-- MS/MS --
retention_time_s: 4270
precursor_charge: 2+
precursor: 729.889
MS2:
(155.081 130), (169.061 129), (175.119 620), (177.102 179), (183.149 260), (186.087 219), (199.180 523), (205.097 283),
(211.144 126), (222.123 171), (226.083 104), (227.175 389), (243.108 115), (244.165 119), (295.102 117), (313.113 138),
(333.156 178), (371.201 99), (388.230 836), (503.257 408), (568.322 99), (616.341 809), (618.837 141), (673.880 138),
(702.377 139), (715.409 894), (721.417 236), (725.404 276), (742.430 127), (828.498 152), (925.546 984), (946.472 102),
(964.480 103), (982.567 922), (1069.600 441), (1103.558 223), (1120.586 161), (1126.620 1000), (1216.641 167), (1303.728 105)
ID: FGQGSGPIVLDNVR [firm, 99%]
PTMs: none
Molecular formula: C64H103N19O20
Explained intensity: 71%
Bond coverage: 11 of 13
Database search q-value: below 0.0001
Precursor neutral mass: 1457.763 Da
Marked peaks:
int. GP: 155.081
y1+: 175.119
a2+: 177.102
int. PI-CO: 183.149
int. GQ: 186.087
b2+: 205.097
int. PI: 211.144
int. GQG: 243.108
b3+: 333.156
y3-NH3+: 371.201
y3+: 388.230
y4+: 503.257
y5+: 616.341
y12-H2O++: 618.837
y6+: 715.409
y7+: 828.498
y8+: 925.546
y9+: 982.567
y10+: 1069.600
y11+: 1126.620

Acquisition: The biological source of the sample is Equus caballus. Plasma lysed in Na2CO3 with inhibitors, sonicated, urea/thiourea denatured, reduced (DTT), alkylated (iodoacetamide), Lys-C/trypsin digested, lipids precipitated with formic acid, desalted; processed in batches of 12; LC-MS/MS on Orbitrap (Exactive Plus / Exploris 480). The peptides come from proteins digested with trypsin. Precursors were fragmented using HCD.